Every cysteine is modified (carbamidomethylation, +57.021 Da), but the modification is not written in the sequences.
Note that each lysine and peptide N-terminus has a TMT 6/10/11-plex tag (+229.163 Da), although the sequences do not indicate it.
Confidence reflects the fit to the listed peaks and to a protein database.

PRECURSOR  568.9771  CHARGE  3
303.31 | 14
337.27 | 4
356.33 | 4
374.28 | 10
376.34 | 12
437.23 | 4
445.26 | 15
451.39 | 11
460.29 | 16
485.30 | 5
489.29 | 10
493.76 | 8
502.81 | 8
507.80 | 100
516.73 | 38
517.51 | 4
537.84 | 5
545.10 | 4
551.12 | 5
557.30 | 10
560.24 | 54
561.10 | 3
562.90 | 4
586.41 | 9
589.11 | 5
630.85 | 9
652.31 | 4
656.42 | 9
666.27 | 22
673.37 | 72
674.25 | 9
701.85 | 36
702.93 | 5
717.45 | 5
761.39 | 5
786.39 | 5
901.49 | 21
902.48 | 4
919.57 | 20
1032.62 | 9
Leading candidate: LSGVMDSILDAAQR (prob. 0.99)
Modified residues: only the fixed ones
Molecular formula: C69[13C]4H126N19[15N]O24S
Calculated monoisotopic mass: 1703.9079 Da
Explained intensity: 83%
Cleavages seen: 8 of 13
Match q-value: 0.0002
From protein: Separase (PAPYR_9945, A0ABQ8UCN3)
Residues: 107-120
Organism: Paratrimastix pyriformis
Measured neutral mass: 1703.909 Da
Identified fragments: 303.31 (y2); 337.27 (y6²⁺); 374.28 (y3); 437.23 (y8²⁺); 445.26 (y4); 451.39 (b7-H2O²⁺); 460.29 (b7²⁺); 507.80 (b8-H2O²⁺); 516.73 (b8²⁺); 560.24 (y5 or y10²⁺); 586.41 (b4); 630.85 (b10²⁺); 656.42 (y6-NH3); 666.27 (b11²⁺); 673.37 (y6); 674.25 (y6 13C); 701.85 (b12²⁺); 717.45 (b5); 786.39 (y7); 901.49 (b7-H2O); 902.48 (b7-H2O 13C); 919.57 (b7); 1032.62 (b8)

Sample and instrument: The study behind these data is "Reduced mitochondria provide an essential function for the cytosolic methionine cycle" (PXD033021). The specimen is from Paratrimastix pyriformis. The sample: material: cells; tmt channels: differential centrifugation subcellular fractions (LOPIT). Proteolytic enzyme: trypsin. Setup: Orbitrap Fusion, CID. Expect fragment mass errors of up to 0.5 m/z.